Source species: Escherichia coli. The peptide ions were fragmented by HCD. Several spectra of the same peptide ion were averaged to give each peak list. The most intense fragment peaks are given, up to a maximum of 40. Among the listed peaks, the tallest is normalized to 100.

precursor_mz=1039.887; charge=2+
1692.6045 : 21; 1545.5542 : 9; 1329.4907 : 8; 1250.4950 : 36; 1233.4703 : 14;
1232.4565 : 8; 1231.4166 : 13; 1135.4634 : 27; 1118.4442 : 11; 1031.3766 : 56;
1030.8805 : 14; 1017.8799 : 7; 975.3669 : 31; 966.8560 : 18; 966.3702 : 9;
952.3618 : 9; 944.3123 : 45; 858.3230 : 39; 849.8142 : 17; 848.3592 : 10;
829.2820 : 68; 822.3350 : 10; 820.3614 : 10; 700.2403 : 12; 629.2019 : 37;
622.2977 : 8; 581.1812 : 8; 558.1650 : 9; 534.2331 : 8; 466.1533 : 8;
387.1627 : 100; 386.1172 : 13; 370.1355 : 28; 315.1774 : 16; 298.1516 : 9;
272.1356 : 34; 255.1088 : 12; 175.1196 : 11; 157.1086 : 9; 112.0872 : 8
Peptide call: RDDFANETADDAEAGDSEE, carrying a sodium ion in place of a proton (+21.982 Da) at an undetermined site, 99%
From protein: Small ribosomal subunit protein bS6 (rpsF, P02358) | Position in protein: 113-131 | Taxon: Escherichia coli
Explained peaks:
immonium R-NH3	112.09
b2-NH3	255.11
b2	272.14
b3-NH3	370.14
y3	386.12
b3	387.16
b4	534.23
y5	558.17
y6	629.20
a7	820.36
y8	829.28
b7	848.36
y9	944.31
precursor-H2O^2+	1030.88
precursor-NH3^2+	1031.38
b10-NH3	1118.44
b10	1135.46
y12	1231.42
b11-NH3	1233.47
b11	1250.50
y15	1545.55
y16	1692.60